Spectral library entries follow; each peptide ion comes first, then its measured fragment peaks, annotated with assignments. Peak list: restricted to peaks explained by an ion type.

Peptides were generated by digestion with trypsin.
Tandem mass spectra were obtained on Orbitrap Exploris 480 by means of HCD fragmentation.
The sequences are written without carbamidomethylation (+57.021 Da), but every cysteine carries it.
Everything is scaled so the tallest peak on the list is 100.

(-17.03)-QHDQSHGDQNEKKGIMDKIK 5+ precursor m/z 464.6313
129.103(100) y1-H2O
461.229(96) prec-NH3^5
461.031(79) prec-H2O^5
461.428(68) prec-NH3^5+i
110.071(48) H immonium
461.627(34) prec-NH3^5+2i
461.827(30) prec-NH3^5+3i
102.055(24) E immonium
147.113(23) y1
503.322(22) y4
249.098(20) b2
535.292(18) y14^3
130.087(14) y1-NH3
634.363(14) y5
101.071(12) Q immonium
562.596(12) b15^3
104.053(9) M immonium
221.104(9) a2
317.684(8) y5^2
260.198(8) y2
444.670(8) b8^2
530.832(8) y9^2
466.782(7) y8^2
388.292(7) y3
644.626(7) b17^3
485.313(7) y4-H2O
565.714(6) b10^2
508.697(6) b9^2
Confidence: 99%

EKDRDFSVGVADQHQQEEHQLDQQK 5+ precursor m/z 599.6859
129.103(100) y1-H2O
673.318(36) y17^3
596.483(31) prec-NH3^5+i
596.284(30) prec-NH3^5
596.090(25) prec-H2O^5
102.055(21) a1
596.680(19) prec-NH3^5+2i
621.286(14) y15^3
286.140(13) internal VAD
706.339(13) y18^3
147.113(12) y1
120.081(12) F immonium
110.071(12) H immonium
101.071(9) Q immonium
931.425(8) y15^2
440.214(8) y7-NH3^2
654.304(7) y16^3
313.648(7) b5-H2O^2
480.229(7) b8-H2O^2
559.259(7) y13^3
774.373(6) y12^2
396.193(6) b6^2
430.700(6) b7-H2O^2
860.397(6) b7-H2O
631.341(6) y5
626.290(6) b5-H2O
660.316(6) b12^2
697.324(5) y11-NH3^2
489.237(5) b8^2
651.309(5) b12-H2O^2
567.275(5) b10^2
518.256(5) y4
705.829(4) y11^2
387.184(4) b6-H2O^2
759.406(4) y6
130.087(4) y1-NH3
1009.473(4) y17^2
240.135(4) b2-H2O
735.350(4) y19^3
403.229(4) y3
448.731(3) y7^2
959.459(3) b8-H2O
Confidence: 99%

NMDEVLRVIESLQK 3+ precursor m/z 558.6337
714.905(100) y12^2
129.102(52) y1-H2O
657.392(37) y11^2
218.095(29) a2
102.055(22) E immonium
147.112(19) y1
543.341(18) y9^2
101.071(18) Q immonium
780.424(17) y13^2
246.090(13) b2
104.053(13) M immonium
592.872(12) y10^2
475.288(12) y4
648.387(11) y11-H2O^2
604.327(10) y5
706.398(9) y12-NH3^2
258.144(9) y2-NH3
130.086(9) y1-NH3
275.170(8) y2
705.907(8) y12-H2O^2
229.063(5) b2-NH3
600.297(5) b10^2
Confidence: 99%

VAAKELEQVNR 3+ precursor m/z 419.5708
579.318(100) y10^2
543.799(61) y9^2
887.459(60) y7
143.118(54) a2
508.281(42) y8^2
758.417(39) y6
516.289(38) y4
388.231(34) y3
171.113(31) b2
645.332(29) y5
570.807(23) y10-NH3^2
289.163(22) y2
200.140(21) internal AK
535.289(17) y9-NH3^2
400.219(14) internal AAKE
175.119(10) y1
102.055(10) E immonium
101.071(9) Q immonium
570.314(8) y10-H2O^2
329.183(8) internal AKE
612.370(7) b6
628.312(6) y5-NH3
534.795(5) y9-H2O^2
1015.557(5) y8
271.176(5) internal AAK
272.135(5) y2-NH3
115.087(4) internal AA-CO
143.082(4) internal AA
498.281(3) y4-H2O
371.212(3) b7^2
627.322(3) y5-H2O
311.172(3) internal AKE-H2O
481.276(2) b5-H2O
240.135(2) internal KE-H2O
258.145(2) internal KE
442.267(2) internal AKEL
112.088(2) R-NH3 immonium
194.619(1) y3^2
740.410(1) y6-H2O
243.135(1) internal EL
435.241(1) b8^2
158.092(1) y1-NH3
Confidence: 99%